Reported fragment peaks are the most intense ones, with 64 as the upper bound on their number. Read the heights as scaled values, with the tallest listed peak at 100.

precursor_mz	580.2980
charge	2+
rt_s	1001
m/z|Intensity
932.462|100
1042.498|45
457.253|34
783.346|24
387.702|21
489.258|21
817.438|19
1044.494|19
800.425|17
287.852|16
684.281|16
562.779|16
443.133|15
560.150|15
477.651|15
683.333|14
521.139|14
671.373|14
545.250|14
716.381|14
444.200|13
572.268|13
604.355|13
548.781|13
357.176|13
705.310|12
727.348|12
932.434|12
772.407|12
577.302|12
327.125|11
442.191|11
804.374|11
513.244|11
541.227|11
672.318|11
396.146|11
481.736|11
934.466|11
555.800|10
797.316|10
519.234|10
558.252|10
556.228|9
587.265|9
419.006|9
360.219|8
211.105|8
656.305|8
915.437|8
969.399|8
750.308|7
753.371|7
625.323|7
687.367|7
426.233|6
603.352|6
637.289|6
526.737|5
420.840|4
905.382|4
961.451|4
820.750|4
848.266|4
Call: VQDTNLEVNK (confidence 99%)
Elemental formula: C48H82N14O19
Theoretical neutral mass: 1158.5881 Da
Precursor mass error: -5.7 ppm
Matched intensity: 34%
Bonds covered: 6 of 9
Protein's organism: Mus musculus
Measured neutral mass: 1158.581 Da
Residues the ladder does not order: V1-Q2, V8-K10
Fragment matches:
360.219,y3
489.258,y4
716.381,y6
817.438,y7
932.462,y8
444.200,b4
558.252,b5
800.425,y7-NH3
915.437,y8-NH3
1042.498,y9-H2O
211.105,b2-NH3
541.227,b5-NH3
783.346,b7-NH3

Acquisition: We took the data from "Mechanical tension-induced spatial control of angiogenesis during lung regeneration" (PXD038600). organism=Mus musculus. Experimental condition: strain: C57BL/6; material: lung; extract: extracellular matrix. Proteins were digested with trypsin. Acquired on Q Exactive HF.